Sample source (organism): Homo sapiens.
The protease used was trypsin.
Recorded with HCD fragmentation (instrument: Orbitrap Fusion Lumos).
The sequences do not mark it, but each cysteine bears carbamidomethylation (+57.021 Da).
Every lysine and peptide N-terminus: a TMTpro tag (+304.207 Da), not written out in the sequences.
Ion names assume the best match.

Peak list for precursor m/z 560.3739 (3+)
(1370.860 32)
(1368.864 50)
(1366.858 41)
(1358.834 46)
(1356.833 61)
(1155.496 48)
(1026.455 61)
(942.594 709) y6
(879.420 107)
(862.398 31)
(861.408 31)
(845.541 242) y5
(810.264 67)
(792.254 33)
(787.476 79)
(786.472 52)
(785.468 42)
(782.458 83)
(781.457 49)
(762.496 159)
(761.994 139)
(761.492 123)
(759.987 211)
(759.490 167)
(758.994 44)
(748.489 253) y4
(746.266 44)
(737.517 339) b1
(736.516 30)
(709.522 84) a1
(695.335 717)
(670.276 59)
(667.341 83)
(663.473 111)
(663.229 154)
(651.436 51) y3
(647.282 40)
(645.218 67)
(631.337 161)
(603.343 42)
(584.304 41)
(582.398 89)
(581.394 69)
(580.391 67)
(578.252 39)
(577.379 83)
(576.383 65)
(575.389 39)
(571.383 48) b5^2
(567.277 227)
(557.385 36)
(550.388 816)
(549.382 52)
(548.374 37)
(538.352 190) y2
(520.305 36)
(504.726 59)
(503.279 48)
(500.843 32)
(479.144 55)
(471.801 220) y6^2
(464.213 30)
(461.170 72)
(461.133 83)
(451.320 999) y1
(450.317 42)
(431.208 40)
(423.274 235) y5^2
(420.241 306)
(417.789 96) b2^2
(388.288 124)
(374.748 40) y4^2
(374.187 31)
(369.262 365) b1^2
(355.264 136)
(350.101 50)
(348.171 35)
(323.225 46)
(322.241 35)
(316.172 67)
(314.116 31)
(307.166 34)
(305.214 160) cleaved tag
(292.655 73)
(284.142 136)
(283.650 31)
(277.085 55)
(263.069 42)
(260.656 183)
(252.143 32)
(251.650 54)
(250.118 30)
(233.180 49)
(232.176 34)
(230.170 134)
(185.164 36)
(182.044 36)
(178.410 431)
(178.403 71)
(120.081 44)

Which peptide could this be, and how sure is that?
KPPPISK, 99%

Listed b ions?
b1, b2 and b5.